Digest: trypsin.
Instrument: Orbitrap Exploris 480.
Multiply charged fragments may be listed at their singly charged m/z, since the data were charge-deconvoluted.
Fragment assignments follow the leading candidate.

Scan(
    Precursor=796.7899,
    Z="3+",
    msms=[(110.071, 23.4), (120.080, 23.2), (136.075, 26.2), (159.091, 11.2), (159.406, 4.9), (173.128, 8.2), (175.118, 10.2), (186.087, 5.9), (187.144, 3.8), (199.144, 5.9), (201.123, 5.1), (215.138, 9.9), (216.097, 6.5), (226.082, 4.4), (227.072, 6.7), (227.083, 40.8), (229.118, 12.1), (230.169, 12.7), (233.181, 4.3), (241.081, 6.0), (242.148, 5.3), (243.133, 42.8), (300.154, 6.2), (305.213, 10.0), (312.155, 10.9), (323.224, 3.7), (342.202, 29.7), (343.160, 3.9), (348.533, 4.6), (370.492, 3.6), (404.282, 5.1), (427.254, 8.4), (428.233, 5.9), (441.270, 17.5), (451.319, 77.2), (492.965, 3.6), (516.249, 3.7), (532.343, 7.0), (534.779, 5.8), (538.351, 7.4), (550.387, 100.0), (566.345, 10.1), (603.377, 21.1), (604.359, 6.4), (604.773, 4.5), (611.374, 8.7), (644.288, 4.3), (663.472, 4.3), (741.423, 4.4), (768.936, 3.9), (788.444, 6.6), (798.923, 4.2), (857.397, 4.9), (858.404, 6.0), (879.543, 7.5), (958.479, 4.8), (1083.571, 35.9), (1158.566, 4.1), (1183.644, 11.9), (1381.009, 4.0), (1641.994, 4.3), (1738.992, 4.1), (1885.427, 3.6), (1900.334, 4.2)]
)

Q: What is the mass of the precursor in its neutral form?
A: By the relation M = (m/z − 1.00728) × 3, M is 2387.348 Da.

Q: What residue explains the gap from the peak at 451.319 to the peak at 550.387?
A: For a gap of 99.068, the match is valine (V), with residue mass 99.068.

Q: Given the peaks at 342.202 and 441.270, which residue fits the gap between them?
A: Difference 99.068, in line with valine (V) (residue mass 99.068).

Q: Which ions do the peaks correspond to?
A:
- 451.32: y1
- 550.39: y2
- 663.47: y3
- 879.54: y5
- 603.38: y8(2+)
- 243.13: b2
- 342.20: b3
- 441.27: b4
- 611.37: b6
- 215.14: a2
- 199.14: internal VV
- 201.12: internal EV-CO
- 216.10: internal SQ
- 229.12: internal EV
- 300.15: internal VAE
- 343.16: internal VEN
- 427.25: internal EVVV
- 305.21: intact tag

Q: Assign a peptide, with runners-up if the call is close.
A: IEVVVAESQVENVIDTIVK[+304.2071] (99%)

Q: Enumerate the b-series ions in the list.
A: b2, b3, b4 and b6.